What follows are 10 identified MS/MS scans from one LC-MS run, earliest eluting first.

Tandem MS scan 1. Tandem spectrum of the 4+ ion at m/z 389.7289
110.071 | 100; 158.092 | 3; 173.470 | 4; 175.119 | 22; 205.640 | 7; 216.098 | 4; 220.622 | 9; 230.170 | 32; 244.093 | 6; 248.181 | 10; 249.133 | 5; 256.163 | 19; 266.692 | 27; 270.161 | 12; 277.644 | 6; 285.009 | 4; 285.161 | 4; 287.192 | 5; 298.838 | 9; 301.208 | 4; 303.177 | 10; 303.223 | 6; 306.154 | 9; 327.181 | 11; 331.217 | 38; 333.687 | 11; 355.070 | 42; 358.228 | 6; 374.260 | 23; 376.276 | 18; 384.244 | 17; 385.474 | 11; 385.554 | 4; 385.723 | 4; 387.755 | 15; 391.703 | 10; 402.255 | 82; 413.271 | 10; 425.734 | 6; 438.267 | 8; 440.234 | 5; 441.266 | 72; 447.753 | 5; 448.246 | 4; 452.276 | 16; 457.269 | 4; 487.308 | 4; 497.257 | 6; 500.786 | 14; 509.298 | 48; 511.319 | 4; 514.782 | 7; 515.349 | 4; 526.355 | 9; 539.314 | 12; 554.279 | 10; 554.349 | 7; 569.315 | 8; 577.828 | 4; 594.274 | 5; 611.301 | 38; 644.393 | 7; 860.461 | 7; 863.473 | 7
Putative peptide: [TMT6plex]-TAHNEIEK[TMT6plex]R (99%)
Modifications: a TMT 6/10/11-plex tag on the N-terminus and a TMT 6/10/11-plex tag on K8
Species: Chaetomium thermophilum
Measured neutral mass: 1554.886 Da
Explained peaks: immonium H = 110.071, b2 = 402.255, y6(2+) = 509.298, b1 = 331.217, cleaved tag = 230.170, y2(2+) = 266.692, a2 = 374.260, y1 = 175.119, b2-H2O = 384.244, y5(2+) = 452.276, y4(2+) = 387.755, y6-NH3(2+) = 500.786, b3(2+) = 270.161, b3 = 539.314, b4(2+) = 327.181, prec-NH3(4+) = 385.474, b5(2+) = 391.703, y7-NH3(2+) = 569.315, y3-NH3 = 644.393, a1 = 303.223, internal NE = 244.093, a3 = 511.319, prec-NH3(4+) iso1 = 385.723, y7(3+) = 385.554, y7(2+) = 577.828, y2-NH3 = 515.349, internal EK[TMT6plex] = 487.308, internal NE-CO = 216.098, b6(2+) = 448.246, y1-NH3 = 158.092

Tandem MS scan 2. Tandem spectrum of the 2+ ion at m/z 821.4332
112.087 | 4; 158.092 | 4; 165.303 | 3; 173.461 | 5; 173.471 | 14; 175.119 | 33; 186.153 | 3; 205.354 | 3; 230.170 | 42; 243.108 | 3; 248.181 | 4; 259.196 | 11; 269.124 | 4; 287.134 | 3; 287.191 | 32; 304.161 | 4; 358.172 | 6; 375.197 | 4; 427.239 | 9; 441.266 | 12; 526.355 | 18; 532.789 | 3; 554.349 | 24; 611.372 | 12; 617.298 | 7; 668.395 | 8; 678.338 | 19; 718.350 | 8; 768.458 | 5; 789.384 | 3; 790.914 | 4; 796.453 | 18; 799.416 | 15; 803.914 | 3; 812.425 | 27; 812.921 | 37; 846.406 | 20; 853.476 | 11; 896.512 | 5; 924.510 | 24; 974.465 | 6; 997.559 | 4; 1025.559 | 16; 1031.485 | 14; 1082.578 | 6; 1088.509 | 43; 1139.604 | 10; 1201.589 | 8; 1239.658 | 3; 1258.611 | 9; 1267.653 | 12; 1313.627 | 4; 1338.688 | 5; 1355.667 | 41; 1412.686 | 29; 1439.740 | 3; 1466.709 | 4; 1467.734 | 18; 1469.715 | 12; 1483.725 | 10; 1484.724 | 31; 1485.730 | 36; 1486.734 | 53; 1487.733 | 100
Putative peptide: [TMT6plex]-GPGLGGQGATGGQAER (90%)
Modifications: a TMT 6/10/11-plex tag on the N-terminus
Species: Chaetomium thermophilum
Measured neutral mass: 1640.852 Da
Explained peaks: y12 = 1088.509, cleaved tag = 230.170, y15 = 1355.667, prec-NH3(2+) = 812.921, y1 = 175.119, b1 = 287.191, prec-H2O(2+) = 812.425, b9 = 924.510, b4 = 554.349, y9 = 846.406, y15(2+) = 678.338, b15 = 1467.734, b7 = 796.453, a4 = 526.355, b10 = 1025.559, y11 = 1031.485, b13 = 1267.653, b3 = 441.266, b5 = 611.372, a1 = 259.196, b8 = 853.476, b12 = 1139.604, y14 = 1258.611, y13 = 1201.589, b6 = 668.395, y7 = 718.350, y6 = 617.298, y3-NH3 = 358.172, b11 = 1082.578, y10 = 974.465, b14 = 1338.688, a7 = 768.458, a9 = 896.512, y1-NH3 = 158.092, immonium R-NH3 = 112.087, y3 = 375.197, y2 = 304.161, a10 = 997.559, y8 = 789.384, a15 = 1439.740, internal GGQ = 243.108, y2-NH3 = 287.134, a13 = 1239.658

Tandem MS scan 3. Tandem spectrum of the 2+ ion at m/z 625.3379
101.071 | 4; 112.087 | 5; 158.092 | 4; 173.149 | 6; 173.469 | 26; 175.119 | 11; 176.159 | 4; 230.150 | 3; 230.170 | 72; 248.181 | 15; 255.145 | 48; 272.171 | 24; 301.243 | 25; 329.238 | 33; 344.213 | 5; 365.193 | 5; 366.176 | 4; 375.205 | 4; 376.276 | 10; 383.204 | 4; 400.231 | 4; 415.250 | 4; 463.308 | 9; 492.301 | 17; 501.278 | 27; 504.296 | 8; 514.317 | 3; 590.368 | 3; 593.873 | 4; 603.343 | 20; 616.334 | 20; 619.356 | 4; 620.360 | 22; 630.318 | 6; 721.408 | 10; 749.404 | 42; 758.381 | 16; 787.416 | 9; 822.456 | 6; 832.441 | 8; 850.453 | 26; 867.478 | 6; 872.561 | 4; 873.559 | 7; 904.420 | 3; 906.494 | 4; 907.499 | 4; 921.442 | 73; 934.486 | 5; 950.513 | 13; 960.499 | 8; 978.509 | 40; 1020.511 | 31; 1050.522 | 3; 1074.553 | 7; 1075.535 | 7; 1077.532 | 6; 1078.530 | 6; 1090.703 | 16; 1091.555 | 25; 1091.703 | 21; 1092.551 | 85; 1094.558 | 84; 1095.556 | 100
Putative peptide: [TMT6plex]-VYQETQPR (99%)
Modifications: a TMT 6/10/11-plex tag on the N-terminus
Species: Chaetomium thermophilum
Measured neutral mass: 1248.661 Da
Explained peaks: y7 = 921.442, cleaved tag = 230.170, y2-NH3 = 255.145, b4 = 749.404, b6 = 978.509, b1 = 329.238, y4 = 501.278, b5 = 850.453, a1 = 301.243, y2 = 272.171, b3 = 620.360, prec-H2O(2+) = 616.334, b2 = 492.301, y6 = 758.381, a6 = 950.513, y1 = 175.119, a4 = 721.408, b5-H2O = 832.441, b6-H2O = 960.499, y5 = 630.318, a5 = 822.456, immonium R-NH3 = 112.087, y1-NH3 = 158.092, y3 = 400.231, y3-NH3 = 383.204, immonium Q = 101.071, y7-NH3 = 904.420

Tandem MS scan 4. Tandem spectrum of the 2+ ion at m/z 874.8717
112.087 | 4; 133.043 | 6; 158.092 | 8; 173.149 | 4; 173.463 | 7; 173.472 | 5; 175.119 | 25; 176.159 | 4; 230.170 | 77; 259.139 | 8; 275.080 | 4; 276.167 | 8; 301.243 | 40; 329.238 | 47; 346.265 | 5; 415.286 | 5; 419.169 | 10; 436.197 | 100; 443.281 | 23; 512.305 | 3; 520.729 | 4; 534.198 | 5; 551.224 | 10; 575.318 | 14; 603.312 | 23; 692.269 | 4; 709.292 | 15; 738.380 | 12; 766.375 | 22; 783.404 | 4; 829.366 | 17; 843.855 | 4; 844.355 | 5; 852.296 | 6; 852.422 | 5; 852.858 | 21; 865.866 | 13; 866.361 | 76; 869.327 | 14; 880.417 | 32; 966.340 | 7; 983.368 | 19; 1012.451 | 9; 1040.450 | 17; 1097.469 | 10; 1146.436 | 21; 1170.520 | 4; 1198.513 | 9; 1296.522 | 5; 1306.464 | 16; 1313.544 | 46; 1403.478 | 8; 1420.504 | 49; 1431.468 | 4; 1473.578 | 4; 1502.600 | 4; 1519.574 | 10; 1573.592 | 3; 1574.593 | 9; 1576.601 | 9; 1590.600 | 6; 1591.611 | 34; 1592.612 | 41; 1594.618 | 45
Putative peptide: [TMT6plex]-VNC[Carbamidomethyl]YNC[Carbamidomethyl]GTDC[Carbamidomethyl]TR (99%)
Modifications: a TMT 6/10/11-plex tag on the N-terminus, carbamidomethylation on C3, carbamidomethylation on C6 and carbamidomethylation on C10
Species: Chaetomium thermophilum
Measured neutral mass: 1747.729 Da
Explained peaks: y3 = 436.197, cleaved tag = 230.170, prec-NH3(2+) = 866.361, y11 = 1420.504, b1 = 329.238, b9 = 1313.544, a1 = 301.243, b5 = 880.417, y1 = 175.119, b3 = 603.312, b2 = 443.281, b4 = 766.375, y9 = 1146.436, y8 = 983.368, b6 = 1040.450, y10 = 1306.464, y6 = 709.292, a3 = 575.318, y7 = 869.327, prec-H2O(2+) = 865.866, a4 = 738.380, y4 = 551.224, y3-NH3 = 419.169, b7 = 1097.469, a6 = 1012.451, b8 = 1198.513, y1-NH3 = 158.092, y2-NH3 = 259.139, y11-NH3 = 1403.478, y2 = 276.167, y8-NH3 = 966.340, y7-NH3 = 852.296, immonium C(cam) = 133.043, y4-NH3 = 534.198, a2 = 415.286, b9-NH3 = 1296.522, a5 = 852.422, immonium R-NH3 = 112.087, a8 = 1170.520, y6-NH3 = 692.269, internal NC[Carbamidomethyl] = 275.080, b10 = 1473.578

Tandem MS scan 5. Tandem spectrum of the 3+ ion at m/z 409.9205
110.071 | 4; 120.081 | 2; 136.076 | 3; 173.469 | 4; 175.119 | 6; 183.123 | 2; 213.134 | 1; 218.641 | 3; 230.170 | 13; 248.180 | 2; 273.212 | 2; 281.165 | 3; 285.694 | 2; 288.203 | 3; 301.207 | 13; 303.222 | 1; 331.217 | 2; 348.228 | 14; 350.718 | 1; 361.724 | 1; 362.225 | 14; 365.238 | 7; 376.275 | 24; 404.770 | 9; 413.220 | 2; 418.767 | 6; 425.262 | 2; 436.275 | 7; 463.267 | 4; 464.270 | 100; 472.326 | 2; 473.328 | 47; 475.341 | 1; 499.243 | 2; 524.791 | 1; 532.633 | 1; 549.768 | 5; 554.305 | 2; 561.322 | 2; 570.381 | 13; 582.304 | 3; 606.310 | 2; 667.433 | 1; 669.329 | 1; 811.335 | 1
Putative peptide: [TMT6plex]-AYPPPPK[TMT6plex] (99%)
Modifications: a TMT 6/10/11-plex tag on the N-terminus and a TMT 6/10/11-plex tag on K7
Species: Chaetomium thermophilum
Measured neutral mass: 1226.740 Da
Explained peaks: b2 = 464.270, y2 = 473.328, y1 = 376.275, cleaved tag = 230.170, b1 = 301.207, y3 = 570.381, a2 = 436.275, immonium Y = 136.076, a1 = 273.212, y3(2+) = 285.694, b3 = 561.322, y4 = 667.433

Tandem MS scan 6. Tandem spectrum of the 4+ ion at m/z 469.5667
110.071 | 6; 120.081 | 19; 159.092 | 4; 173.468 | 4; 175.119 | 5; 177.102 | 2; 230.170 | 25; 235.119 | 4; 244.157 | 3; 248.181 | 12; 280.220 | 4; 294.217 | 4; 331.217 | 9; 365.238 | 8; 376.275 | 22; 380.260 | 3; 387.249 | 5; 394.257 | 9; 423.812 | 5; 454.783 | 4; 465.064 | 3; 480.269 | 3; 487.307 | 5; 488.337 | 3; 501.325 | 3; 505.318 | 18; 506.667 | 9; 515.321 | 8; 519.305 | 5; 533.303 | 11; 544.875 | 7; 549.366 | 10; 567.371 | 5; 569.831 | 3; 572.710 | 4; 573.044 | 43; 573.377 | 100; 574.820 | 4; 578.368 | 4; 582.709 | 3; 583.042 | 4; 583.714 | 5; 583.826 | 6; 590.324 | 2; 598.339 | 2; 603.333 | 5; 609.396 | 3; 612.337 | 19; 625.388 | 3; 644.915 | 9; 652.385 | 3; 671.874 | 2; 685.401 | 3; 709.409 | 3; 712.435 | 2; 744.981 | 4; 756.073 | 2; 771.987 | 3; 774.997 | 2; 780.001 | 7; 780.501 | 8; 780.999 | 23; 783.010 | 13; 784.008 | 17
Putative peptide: [TMT6plex]-K[TMT6plex]AELELK[TMT6plex]K[TMT6plex] (90%)
Modifications: a TMT 6/10/11-plex tag on the N-terminus, a TMT 6/10/11-plex tag on K1, a TMT 6/10/11-plex tag on K7 and a TMT 6/10/11-plex tag on K8
Species: Chaetomium thermophilum
Measured neutral mass: 1874.238 Da
Explained peaks: cleaved tag = 230.170, y1 = 376.275, y7(2+) = 644.915, b3(2+) = 394.257, b5(2+) = 515.321, y5(2+) = 544.875, y3(2+) = 423.812, b1(2+) = 294.217, y6(2+) = 609.396, y4(2+) = 488.337, prec-H2O(4+) = 465.064

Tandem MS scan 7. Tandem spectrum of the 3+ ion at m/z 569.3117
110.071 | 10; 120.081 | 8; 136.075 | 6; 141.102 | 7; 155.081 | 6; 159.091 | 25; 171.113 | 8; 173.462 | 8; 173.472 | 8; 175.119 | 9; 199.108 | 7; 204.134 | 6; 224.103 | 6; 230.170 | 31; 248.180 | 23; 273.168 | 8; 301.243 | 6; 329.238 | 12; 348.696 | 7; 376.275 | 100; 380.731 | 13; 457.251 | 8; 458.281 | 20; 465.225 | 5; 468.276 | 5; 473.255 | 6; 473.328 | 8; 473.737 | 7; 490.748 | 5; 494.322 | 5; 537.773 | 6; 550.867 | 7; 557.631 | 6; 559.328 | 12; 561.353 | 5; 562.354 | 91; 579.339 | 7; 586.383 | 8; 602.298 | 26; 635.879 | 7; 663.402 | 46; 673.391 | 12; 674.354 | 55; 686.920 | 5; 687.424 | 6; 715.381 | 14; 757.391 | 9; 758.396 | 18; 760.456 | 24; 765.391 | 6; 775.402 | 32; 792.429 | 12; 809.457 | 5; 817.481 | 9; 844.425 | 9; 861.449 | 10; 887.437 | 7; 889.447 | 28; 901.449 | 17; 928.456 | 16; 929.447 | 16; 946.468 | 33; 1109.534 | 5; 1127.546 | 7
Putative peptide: [TMT6plex]-VETDTNGPTWK[TMT6plex] (99%)
Modifications: a TMT 6/10/11-plex tag on the N-terminus and a TMT 6/10/11-plex tag on K11
Species: Chaetomium thermophilum
Measured neutral mass: 1704.913 Da
Explained peaks: y1 = 376.275, y2 = 562.354, b4 = 674.354, y3 = 663.402, b7 = 946.468, b5 = 775.402, cleaved tag = 230.170, b6 = 889.447, immonium W = 159.091, y4 = 760.456, b2 = 458.281, b7-NH3 = 929.447, b7-H2O = 928.456, y4(2+) = 380.731, b1 = 329.238, b3 = 559.328, a6 = 861.449, b5-H2O = 757.391, y5 = 817.481, y2-NH3(2+) = 273.168, internal PT-CO = 171.113, b9-NH3 = 1127.546, internal PT = 199.108, internal GP = 155.081, a1 = 301.243

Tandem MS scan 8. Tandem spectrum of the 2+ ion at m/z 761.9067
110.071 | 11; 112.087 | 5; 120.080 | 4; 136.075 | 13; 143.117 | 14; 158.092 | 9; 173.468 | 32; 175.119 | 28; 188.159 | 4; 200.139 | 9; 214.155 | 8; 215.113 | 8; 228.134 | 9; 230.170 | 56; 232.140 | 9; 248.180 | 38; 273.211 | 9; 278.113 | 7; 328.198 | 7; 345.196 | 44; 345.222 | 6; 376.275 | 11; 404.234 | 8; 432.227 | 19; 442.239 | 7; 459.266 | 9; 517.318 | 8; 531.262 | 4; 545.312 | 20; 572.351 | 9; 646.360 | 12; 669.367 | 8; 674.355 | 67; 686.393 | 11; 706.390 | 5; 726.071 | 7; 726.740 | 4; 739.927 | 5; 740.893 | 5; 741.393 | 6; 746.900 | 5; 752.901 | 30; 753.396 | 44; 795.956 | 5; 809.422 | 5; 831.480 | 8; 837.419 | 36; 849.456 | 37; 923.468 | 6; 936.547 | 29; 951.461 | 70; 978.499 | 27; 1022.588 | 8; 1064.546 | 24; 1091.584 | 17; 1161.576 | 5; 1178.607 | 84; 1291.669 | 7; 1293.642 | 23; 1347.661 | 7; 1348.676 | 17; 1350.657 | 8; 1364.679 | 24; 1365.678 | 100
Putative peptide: [TMT6plex]-DSLEYNINLGR (99%)
Modifications: a TMT 6/10/11-plex tag on the N-terminus
Species: Chaetomium thermophilum
Measured neutral mass: 1521.799 Da
Explained peaks: b6 = 951.461, b4 = 674.355, cleaved tag = 230.170, b1 = 345.196, prec-NH3(2+) = 753.396, y7 = 849.456, b5 = 837.419, prec-H2O(2+) = 752.901, y1 = 175.119, y8 = 978.499, b7 = 1064.546, b3 = 545.312, b2 = 432.227, y9 = 1091.584, immonium Y = 136.075, a4 = 646.360, y6 = 686.393, y1-NH3 = 158.092, internal NI = 228.134, y4 = 459.266, internal NI-CO = 200.139, y5 = 572.351, y2 = 232.140, y2-NH3 = 215.113, y6-NH3 = 669.367, a3 = 517.318, a2 = 404.234, b9 = 1291.669, y4-NH3 = 442.239, internal YN = 278.113, y3-NH3 = 328.198, y3 = 345.222, a6 = 923.468, immonium R-NH3 = 112.087, a5 = 809.422

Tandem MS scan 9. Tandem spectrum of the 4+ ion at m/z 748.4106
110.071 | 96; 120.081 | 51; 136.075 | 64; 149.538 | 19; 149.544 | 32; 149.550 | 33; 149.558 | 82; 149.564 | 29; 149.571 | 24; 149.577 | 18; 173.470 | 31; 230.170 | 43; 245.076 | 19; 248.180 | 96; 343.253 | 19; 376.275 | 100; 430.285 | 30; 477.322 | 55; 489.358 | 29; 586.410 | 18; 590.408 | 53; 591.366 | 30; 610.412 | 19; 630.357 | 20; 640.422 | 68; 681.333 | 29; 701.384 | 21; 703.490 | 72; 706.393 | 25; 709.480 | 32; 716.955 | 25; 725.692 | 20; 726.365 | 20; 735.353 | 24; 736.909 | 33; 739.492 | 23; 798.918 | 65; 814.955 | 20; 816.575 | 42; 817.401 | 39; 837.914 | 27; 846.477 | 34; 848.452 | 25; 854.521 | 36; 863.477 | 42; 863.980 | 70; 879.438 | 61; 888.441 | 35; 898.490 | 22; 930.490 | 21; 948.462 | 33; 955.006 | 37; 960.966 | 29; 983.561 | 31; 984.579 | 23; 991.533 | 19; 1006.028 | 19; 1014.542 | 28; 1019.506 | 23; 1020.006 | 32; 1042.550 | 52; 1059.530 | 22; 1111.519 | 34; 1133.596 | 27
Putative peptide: [TMT6plex]-DFNEVNYHLLEATYVHLLLTK[TMT6plex] (99%)
Modifications: a TMT 6/10/11-plex tag on the N-terminus and a TMT 6/10/11-plex tag on K21
Species: Chaetomium thermophilum
Measured neutral mass: 2989.613 Da
Explained peaks: y1 = 376.275, immonium H = 110.071, y4 = 703.490, immonium Y = 136.075, b13-H2O(2+) = 879.438, y2 = 477.322, y3 = 590.408, immonium F = 120.081, cleaved tag = 230.170, y5 = 816.575, b5-NH3 = 817.401, b13(2+) = 888.441, b7 = 1111.519, b6 = 948.462, b15(2+) iso1 = 1020.006, b9(2+) = 681.333, b14-H2O(2+) = 960.966, b12(2+) = 837.914, b4 = 735.353, b15(2+) = 1019.506, b16(3+) = 725.692

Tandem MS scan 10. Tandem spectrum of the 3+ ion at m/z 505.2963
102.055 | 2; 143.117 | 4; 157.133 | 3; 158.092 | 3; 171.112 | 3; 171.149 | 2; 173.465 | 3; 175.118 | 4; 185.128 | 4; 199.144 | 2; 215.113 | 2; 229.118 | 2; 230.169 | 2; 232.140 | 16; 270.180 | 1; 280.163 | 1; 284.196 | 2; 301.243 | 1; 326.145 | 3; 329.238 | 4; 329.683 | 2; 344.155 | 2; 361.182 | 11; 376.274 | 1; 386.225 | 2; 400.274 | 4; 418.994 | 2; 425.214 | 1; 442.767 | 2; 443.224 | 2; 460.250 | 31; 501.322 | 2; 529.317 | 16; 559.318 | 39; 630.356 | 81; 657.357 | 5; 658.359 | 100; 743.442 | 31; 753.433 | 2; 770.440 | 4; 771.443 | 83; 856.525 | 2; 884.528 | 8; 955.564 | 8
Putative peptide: [TMT6plex]-VAEEIIAVVEGR (99%)
Modifications: a TMT 6/10/11-plex tag on the N-terminus
Species: Chaetomium thermophilum
Measured neutral mass: 1512.867 Da
Explained peaks: b4 = 658.359, b5 = 771.443, y6 = 630.356, y5 = 559.318, y4 = 460.250, y7 = 743.442, b3 = 529.317, y2 = 232.140, y3 = 361.182, b6 = 884.528, b7 = 955.564, y1 = 175.118, b2 = 400.274, internal AV-CO = 143.117, internal IA = 185.128, b1 = 329.238, internal AV = 171.112, internal IA-CO = 157.133, y1-NH3 = 158.092, immonium E = 102.055, y3-NH3 = 344.155, b5-H2O = 753.433, y8 = 856.525, cleaved tag = 230.169, y2-NH3 = 215.113, y4-NH3 = 443.224, internal VE = 229.118, internal VV-CO = 171.149, internal IAV = 284.196, internal VV = 199.144, a3 = 501.322, internal AVV = 270.180, y5(2+) = 280.163, a1 = 301.243

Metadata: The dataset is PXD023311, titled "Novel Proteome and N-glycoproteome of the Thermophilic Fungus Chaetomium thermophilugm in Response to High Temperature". Sampled organism(s): Thermochaetoides thermophila. Cleavage enzyme: trypsin. Spectra from Q Exactive Plus, fragmentation method HCD.